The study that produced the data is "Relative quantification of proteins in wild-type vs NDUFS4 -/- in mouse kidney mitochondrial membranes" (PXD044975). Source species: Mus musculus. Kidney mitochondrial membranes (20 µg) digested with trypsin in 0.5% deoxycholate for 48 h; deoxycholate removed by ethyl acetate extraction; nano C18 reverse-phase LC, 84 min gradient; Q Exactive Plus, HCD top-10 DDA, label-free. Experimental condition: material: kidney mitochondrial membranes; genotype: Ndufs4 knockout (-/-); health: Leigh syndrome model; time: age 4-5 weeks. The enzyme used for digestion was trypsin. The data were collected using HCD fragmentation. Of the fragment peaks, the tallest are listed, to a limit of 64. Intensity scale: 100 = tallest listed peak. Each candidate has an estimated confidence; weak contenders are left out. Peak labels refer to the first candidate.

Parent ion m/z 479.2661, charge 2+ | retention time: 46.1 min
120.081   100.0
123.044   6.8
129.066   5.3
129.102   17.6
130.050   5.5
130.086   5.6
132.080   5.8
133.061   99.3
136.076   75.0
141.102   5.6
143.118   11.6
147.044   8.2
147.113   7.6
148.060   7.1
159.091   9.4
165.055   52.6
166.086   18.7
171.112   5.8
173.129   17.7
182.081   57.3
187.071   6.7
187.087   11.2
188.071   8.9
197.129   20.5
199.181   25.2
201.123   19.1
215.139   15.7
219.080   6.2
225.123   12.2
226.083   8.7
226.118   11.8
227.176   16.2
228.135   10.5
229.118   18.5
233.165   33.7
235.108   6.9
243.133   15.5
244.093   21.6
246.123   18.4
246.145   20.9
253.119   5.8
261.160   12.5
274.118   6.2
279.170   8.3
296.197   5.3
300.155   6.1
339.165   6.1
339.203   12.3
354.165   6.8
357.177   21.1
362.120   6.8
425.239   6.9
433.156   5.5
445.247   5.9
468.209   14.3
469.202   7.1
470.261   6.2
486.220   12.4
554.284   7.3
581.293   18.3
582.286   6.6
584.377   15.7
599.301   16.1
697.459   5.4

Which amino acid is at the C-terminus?
Asparagine (N)

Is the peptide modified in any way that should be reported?
None to report.

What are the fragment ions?
133.061 y1 +N
246.145 y2 +L
243.133 b2 +EI
486.220 b4 +EN
599.301 b5 +L
228.135 y2-H2O
229.118 y2-NH3
225.123 b2-H2O
354.165 b3-H2O
468.209 b4-H2O
581.293 b5-H2O
215.139 a2
470.261 prec-H2O++
339.165 internal-IEN-H2O
357.177 internal-IEN

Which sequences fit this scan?
  EIENLILN [secure]

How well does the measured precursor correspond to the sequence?
The calculated m/z is 479.2662, so the error is -0.2 ppm.